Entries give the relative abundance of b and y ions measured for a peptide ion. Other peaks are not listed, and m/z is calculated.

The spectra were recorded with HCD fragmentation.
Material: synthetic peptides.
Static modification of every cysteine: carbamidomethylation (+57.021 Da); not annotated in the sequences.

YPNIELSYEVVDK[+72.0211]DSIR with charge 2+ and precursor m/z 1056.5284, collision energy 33
175.119 22 = y1; 261.123 31 = b2; 288.203 5 = y2; 375.166 45 = b3; 375.235 45 = y3; 488.250 18 = b4
490.262 8 = y4; 617.293 25 = b5; 690.378 59 = y5; 730.377 8 = b6; 805.405 26 = y6; 817.409 5 = b7
904.473 27 = y7; 974.997 2 = y16^2; 1003.542 34 = y8; 1109.515 4 = b9; 1132.584 37 = y9; 1208.583 3 = b10
1295.648 46 = y10; 1382.680 100 = y11; 1495.764 58 = y12; 1624.807 54 = y13; 1737.891 14 = y14; 1851.933 13 = y15

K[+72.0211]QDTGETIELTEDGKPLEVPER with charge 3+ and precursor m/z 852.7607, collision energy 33
175.119 100 = y1; 304.162 60 = y2; 315.166 9 = y5^2; 329.182 6 = b2; 444.209 37 = b3; 545.257 30 = b4
731.321 12 = b6; 832.368 18 = b7; 945.452 9 = b8; 1078.534 16 = b19^2

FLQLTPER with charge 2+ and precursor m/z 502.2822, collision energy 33
175.119 23 = y1; 251.635 3 = y4^2; 261.160 16 = b2; 304.162 2 = y2; 389.218 12 = b3; 401.214 40 = y3
428.748 1 = y7^2; 502.262 46 = y4; 502.302 3 = b4; 615.346 74 = y5; 743.405 100 = y6; 856.489 11 = y7

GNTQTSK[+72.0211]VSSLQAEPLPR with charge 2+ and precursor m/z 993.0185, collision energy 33
172.072 8 = b2; 175.119 12 = y1; 272.172 20 = y2; 273.119 10 = b3; 401.178 3 = b4; 482.309 64 = y4
502.226 6 = b5; 611.351 10 = y5; 682.388 15 = y6; 810.447 19 = y7; 923.531 13 = y8; 1010.563 23 = y9
1097.595 100 = y10; 1196.663 55 = y11; 1396.779 22 = y12; 1483.812 30 = y13; 1584.859 28 = y14; 1713.865 2 = b16

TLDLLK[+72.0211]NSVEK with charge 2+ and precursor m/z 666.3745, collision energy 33
147.113 81 = y1; 215.139 26 = b2; 330.166 49 = b3; 375.224 85 = y3; 443.250 100 = b4; 556.334 27 = b5
576.299 36 = y5

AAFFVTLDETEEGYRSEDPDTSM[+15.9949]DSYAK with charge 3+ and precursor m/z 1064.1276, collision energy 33
143.081 15 = b2; 147.113 34 = y1; 218.150 17 = y2; 290.150 100 = b3; 437.218 20 = b4; 468.245 39 = y4
583.272 18 = y5; 918.387 19 = y8; 919.381 22 = y16^2; 1130.467 61 = y10; 1277.524 14 = y22^2

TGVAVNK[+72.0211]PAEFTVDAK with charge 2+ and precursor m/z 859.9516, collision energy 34
147.113 6 = y1; 159.076 11 = b2; 218.150 14 = y2; 258.145 44 = b3; 329.182 42 = b4; 333.177 12 = y3
428.250 6 = b5; 432.245 8 = y4; 489.251 2 = y9^2; 533.293 12 = y5; 542.293 3 = b6; 589.309 4 = y10^2
680.361 12 = y6; 742.409 8 = b7; 809.404 7 = y7; 880.441 4 = y8; 977.494 100 = y9; 1177.610 16 = y10
1291.653 31 = y11; 1390.721 8 = y12; 1461.758 4 = y13

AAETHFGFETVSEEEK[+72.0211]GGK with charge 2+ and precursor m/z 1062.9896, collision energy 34
143.081 18 = b2; 147.113 46 = y1; 261.156 100 = y3; 461.272 65 = y4; 510.231 46 = b5; 590.314 25 = y5
657.299 48 = b6; 935.432 49 = y8; 1034.500 22 = y9; 1468.680 51 = y13; 1615.749 31 = y14

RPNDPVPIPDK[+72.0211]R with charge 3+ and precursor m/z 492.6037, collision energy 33
175.119 33 = y1; 242.119 3 = b4^2; 254.161 2 = b2; 290.646 8 = b5^2; 294.161 16 = y4^2; 368.204 3 = b3
375.235 82 = y2; 388.706 3 = b7^2; 399.229 3 = y6^2; 483.231 80 = b4; 490.262 5 = y3; 580.284 53 = b5
587.315 100 = y4; 651.346 36 = b11^2; 679.352 79 = b6; 776.405 2 = b7; 797.452 75 = y6; 889.489 3 = b8